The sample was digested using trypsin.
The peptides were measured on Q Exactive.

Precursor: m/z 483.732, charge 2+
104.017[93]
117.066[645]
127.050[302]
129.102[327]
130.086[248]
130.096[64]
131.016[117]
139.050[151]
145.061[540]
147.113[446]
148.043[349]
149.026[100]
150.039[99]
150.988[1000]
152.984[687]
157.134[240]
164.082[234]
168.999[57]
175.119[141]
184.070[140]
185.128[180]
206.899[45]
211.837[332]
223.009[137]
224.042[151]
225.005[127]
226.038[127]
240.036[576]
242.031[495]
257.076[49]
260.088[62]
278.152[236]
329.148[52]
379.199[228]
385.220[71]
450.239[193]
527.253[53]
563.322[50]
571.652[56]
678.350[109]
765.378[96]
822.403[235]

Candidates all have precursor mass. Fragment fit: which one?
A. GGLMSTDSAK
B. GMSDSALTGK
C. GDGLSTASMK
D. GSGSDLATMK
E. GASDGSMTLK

D; GSGSDLATMK. Per candidate, the matched b and y ions number 1 for A, 1 for B, 2 for C, 9 for D and 1 for E.

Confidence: high, 99%
Peak labels: y1 at 147.113, y2 at 278.152, y3 at 379.199, y4 at 450.239, y5 at 563.322, y6 at 678.350, y7 at 765.378, y8 at 822.403, b2 at 145.061, y1-H2O at 129.102, y1-NH3 at 130.086, b2-H2O at 127.050, b3-H2O at 184.070, a2 at 117.066, internal-GSD at 260.088